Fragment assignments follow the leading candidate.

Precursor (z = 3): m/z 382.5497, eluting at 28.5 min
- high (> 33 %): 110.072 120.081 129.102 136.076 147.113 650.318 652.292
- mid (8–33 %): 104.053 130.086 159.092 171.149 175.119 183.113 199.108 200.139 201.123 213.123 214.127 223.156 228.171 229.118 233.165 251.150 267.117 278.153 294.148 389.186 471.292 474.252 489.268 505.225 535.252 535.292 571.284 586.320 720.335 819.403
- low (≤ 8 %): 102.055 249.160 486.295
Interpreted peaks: y1 +K = 147.113; y2 +M = 278.153; y5 +GAE = 535.252; y7 +AN = 720.335; y8 +V = 819.403; y9²⁺ +K = 474.252; y1-H2O = 129.102; y1-NH3 = 130.086; y3-H2O = 389.186; a2 = 171.149; imm. E = 102.055; imm. M = 104.053
Call: VVKVANGAEMK (99%)
Mass error: -0.1 ppm
Share of listed intensity explained: 37%
Protein match: Retroviral-like aspartic protease 1 (ASPRV1, Q53RT3)
Protein's organism: Homo sapiens

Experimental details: The specimen is from Homo sapiens. Conditions of this sample: material: saliva; clinical group: healthy; fraction: 8. Tandem mass spectra were obtained by HCD.